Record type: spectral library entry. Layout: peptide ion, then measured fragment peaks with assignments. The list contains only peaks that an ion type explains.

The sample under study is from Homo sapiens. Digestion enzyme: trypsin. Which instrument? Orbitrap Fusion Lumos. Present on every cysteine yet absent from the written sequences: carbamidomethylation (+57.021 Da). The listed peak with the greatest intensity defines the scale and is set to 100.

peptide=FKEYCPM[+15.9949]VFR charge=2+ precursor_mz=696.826
[1117.4819]=100 "y8"
[988.4330]=53 "y7"
[924.4410]=45 "y7-CH4SO"
[825.3763]=63 "b6"
[665.3419]=73 "y5"
[623.2952]=62 "y9++"
[276.1688]=56 "b2"
[120.0816]=25 "imm(F)"
Estimated confidence: 0.99